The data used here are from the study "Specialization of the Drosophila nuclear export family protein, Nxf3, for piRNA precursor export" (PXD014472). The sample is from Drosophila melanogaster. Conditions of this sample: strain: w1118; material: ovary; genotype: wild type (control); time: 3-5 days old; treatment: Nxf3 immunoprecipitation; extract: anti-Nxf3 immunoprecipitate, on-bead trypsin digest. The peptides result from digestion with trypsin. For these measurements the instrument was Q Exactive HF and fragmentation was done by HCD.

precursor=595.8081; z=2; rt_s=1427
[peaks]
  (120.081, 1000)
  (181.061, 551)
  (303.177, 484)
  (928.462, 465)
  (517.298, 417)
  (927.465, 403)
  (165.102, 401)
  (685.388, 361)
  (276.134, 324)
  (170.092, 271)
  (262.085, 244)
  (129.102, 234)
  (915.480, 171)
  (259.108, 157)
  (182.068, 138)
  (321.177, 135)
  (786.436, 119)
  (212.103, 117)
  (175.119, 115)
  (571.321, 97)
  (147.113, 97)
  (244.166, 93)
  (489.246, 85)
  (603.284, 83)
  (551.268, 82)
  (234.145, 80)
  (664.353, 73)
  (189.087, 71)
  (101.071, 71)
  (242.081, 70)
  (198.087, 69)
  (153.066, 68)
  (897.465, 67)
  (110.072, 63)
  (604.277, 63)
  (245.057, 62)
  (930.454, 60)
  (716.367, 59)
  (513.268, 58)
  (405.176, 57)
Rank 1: FQETPAPVSSK
Probability: 99%
Mods: none
Chemical formula: C53H83N13O18
Monoisotopic mass: 1189.5979 Da
Precursor error: +3.1 ppm
Intensity explained: 44%
Cleavages seen: 7 of 10
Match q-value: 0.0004
Source protein: HECT-type E3 ubiquitin transferase (HUWE1, X2JF73)
Position in protein: 2206-2216
Protein's organism: Drosophila melanogaster
Neutral mass: 1189.602 Da
Order not fixed by the main ion series: F1-Q2, P5-A6, P7-V8
Ions assigned: imm. F 120.081, y5 517.298, y7 685.388, b2 276.134, y1-H2O 129.102, y9 915.480, b2-NH3 259.108, y3 321.177, y8 786.436, y1 147.113, y2 234.145, imm. Q 101.071, y9-H2O 897.465, y10-H2O++ 513.268, b3 405.176